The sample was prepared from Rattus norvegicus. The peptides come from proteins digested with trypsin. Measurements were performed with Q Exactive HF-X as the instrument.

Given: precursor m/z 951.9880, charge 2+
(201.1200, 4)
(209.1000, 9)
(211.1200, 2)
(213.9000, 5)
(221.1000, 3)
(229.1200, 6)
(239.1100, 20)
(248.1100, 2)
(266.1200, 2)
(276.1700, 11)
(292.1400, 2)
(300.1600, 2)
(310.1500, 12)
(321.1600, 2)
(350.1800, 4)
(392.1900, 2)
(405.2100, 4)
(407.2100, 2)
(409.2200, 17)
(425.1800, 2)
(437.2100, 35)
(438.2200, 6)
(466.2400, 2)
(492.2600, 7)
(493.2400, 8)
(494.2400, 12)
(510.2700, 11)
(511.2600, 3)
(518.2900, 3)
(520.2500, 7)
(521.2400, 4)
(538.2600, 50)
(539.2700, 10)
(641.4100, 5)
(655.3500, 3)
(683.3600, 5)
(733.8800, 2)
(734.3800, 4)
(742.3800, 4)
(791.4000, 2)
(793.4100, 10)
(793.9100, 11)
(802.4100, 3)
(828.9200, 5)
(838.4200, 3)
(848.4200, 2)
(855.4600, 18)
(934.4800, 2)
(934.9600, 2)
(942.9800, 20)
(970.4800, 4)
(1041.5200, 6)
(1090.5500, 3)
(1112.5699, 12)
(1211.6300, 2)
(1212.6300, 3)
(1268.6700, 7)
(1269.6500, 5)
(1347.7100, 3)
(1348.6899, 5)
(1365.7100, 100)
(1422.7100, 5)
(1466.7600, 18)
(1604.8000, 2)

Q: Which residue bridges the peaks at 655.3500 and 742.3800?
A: Here the gap is 87.0300, a match for serine (S) with its residue mass of 87.0320.

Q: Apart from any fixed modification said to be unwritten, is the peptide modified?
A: No modification to report.

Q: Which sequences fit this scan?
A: DIAHTPGVAADLSHIETR
Match confidence: 99%

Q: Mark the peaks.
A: 201.1200 a2+, 229.1200 b2+, 276.1700 y2+, 292.1400 int AHT-H2O, 300.1600 b3+, 310.1500 int AHT, 405.2100 y3+, 409.2200 a4+, 437.2100 b4+, 518.2900 y4+, 520.2500 b5-H2O+, 538.2600 b5+, 655.3500 y5+, 683.3600 y13++, 733.8800 y14++, 734.3800 y14++ isotope, 742.3800 y6+, 791.4000 b8+, 793.4100 y15-H2O++, 793.9100 y15-NH3++, 802.4100 y15++, 828.9200 y16-H2O++, 855.4600 y7+, 942.9800 precursor-H2O++, 970.4800 y8+, 1041.5200 y9+, 1112.5699 y10+, 1211.6300 y11+, 1212.6300 y11+ isotope, 1268.6700 y12+, 1347.7100 y13-H2O+, 1348.6899 y13-NH3+, 1365.7100 y13+, 1466.7600 y14+

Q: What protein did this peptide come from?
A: Malate dehydrogenase, mitochondrial (Mdh2, P04636), residues 57 to 74 (other genes whose proteins hold it: 1).

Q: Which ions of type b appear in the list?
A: b2, b3, b4, b5 and b8.

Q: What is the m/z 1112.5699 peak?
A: The signal at m/z 1112.5699 corresponds to y10+, namely the last 10 residues (AADLSHIETR), charge 1+.